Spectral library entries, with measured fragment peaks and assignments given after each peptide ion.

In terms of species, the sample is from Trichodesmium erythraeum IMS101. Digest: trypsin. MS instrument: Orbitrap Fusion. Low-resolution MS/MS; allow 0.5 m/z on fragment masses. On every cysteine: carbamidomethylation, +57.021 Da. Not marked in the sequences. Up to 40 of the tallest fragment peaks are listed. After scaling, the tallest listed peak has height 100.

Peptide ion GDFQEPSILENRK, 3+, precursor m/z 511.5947
127.5	19	?
165.1	15	?
173.0	22	b2
185.0	11	?
215.1	16	?
230.1	12	?
235.1	16	?
240.0	14	?
243.1	23	?
274.1	12	?
276.1	32	?
333.1	17	?
405.1	11	?
417.2	34	y3
418.1	19	?
430.1	13	y7²⁺ or b4-H2O
470.2	10	y8-NH3²⁺ or y8-H2O²⁺
478.7	53	y8²⁺
479.2	28	?
531.2	16	?
534.2	43	?
534.7	34	?
546.2	73	y4
547.2	17	y4 13C
598.7	41	?
599.2	32	?
642.3	12	y5-NH3
659.3	100	y5
660.3	31	y5 13C
665.2	51	?
666.2	13	?
698.7	15	?
772.4	37	y6
773.3	13	y6 13C
778.3	21	?
828.3	16	?
859.4	47	y7
860.4	19	y7 13C
956.4	80	y8
957.5	44	y8 13C
Estimated probability: 99%